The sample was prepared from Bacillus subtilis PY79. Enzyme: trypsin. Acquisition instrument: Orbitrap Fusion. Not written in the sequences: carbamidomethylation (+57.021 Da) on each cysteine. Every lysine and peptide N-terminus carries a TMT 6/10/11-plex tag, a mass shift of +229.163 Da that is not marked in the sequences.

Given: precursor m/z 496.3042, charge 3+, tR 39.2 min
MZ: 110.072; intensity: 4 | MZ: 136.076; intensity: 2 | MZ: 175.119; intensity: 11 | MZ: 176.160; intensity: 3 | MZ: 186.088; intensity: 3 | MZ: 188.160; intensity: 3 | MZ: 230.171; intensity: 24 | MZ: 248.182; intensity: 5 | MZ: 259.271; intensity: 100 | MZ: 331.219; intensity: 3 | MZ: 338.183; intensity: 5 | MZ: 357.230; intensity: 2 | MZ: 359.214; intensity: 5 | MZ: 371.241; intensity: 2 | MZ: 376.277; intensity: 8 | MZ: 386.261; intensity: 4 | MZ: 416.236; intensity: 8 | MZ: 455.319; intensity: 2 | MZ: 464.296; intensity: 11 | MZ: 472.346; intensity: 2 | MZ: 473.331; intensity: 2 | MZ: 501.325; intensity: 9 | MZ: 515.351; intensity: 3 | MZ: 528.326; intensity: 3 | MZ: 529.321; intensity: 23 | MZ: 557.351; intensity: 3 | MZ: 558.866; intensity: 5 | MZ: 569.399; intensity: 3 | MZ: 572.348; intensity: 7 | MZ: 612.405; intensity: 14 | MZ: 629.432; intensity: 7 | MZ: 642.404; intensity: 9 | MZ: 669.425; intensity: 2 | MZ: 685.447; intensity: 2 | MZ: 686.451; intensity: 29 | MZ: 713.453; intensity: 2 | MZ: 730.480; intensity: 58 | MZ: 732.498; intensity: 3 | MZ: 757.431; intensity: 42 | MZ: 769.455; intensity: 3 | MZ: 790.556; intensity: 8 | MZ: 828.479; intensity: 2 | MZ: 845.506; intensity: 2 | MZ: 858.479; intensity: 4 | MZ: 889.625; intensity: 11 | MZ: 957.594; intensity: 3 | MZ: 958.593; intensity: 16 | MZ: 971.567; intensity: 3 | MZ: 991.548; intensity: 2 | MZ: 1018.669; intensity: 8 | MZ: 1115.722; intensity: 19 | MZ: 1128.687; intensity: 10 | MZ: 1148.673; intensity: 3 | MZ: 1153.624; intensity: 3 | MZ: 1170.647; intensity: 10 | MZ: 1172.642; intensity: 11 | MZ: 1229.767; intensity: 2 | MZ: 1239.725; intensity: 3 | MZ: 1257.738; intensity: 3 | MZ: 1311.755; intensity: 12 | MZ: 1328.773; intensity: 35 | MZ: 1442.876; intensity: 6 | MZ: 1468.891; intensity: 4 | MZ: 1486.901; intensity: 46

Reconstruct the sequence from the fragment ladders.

Neutral mass 1485.891 Da (precursor m/z 496.3042, 3+).

The y ladder begins at 19.018 (water plus a proton) and is read from the C-terminus:
y1 175.119: +156.101 = R
y3 629.432: +454.313 = tentatively K(+229.16) + P, order unknown
y4 730.480: +101.048 = T
y5 845.506: +115.026 = D
y6 958.593: +113.087 = L/I
y8 1128.687: +170.094 = tentatively A + V, or G + L/I, order unknown
Delta mass, final y ion to intact peptide (MH+): 358.21 = E with the terminal +229.16

From a start of one proton (1.007), the b ions read from the N-terminal end:
b1 359.214: +358.207 = E with the terminal +229.16
b2 416.236: +57.022 = G
b3 529.321: +113.085 = L/I
b4 642.404: +113.083 = L/I
b5 757.431: +115.027 = D
b6 858.479: +101.048 = T
Last b ion to whole peptide (MH+, less water): 610.41 = an unresolved gap

Reading, N- to C-terminus: EGLLDT[454.313 Da]R (unresolved stretches are given as masses). I and L are not distinguished.

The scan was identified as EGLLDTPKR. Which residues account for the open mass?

454.313 = PK[TMT6plex] (calculated 454.311)
Calculated mass 1485.892 Da; observed 1485.891 Da.

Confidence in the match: 0.99
Fragment annotation: {"175.12": "y1", "230.17": "intact tag", "331.22": "a1", "357.23": "y4-NH3^2", "359.21": "b1", "416.24": "b2", "501.33": "a3", "515.35": "y2-NH3", "529.32": "b3", "612.41": "y3-NH3", "629.43": "y3", "642.40": "b4", "713.45": "y4-NH3", "730.48": "y4", "757.43": "b5", "828.48": "y5-NH3", "845.51": "y5", "858.48": "b6", "958.59": "y6", "1128.69": "y8", "1486.90": "precursor"}